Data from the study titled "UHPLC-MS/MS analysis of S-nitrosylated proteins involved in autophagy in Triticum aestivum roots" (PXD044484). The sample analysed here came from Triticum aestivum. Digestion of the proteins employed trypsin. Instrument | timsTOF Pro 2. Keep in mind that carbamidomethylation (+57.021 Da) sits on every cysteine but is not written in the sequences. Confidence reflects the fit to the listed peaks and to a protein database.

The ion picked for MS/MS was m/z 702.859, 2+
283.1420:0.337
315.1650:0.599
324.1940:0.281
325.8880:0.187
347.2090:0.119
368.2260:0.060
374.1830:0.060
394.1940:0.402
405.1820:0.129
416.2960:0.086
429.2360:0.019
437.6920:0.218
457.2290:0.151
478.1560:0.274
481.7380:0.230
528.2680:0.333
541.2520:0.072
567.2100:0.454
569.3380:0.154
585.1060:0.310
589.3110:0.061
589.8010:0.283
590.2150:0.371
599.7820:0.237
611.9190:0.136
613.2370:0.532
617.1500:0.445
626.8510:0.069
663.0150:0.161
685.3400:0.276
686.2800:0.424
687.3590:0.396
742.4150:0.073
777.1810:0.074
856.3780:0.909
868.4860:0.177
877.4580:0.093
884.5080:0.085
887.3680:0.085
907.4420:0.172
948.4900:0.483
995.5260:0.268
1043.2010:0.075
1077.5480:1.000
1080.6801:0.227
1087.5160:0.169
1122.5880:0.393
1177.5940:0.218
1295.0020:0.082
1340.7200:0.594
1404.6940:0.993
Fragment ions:
416.2960	y3
429.2360	a4
457.2290	b4
528.2680	b5
877.4580	y7
948.4900	y8
1077.5480	y9
Likeliest peptide: EVVEAM[Oxidation]EGQLKR (prob. 90%)
Theoretical neutral mass: 1403.7079 Da; Measured neutral mass: 1403.703 Da; Order taken from the database: E1-V3, M6-Q9, L10-R12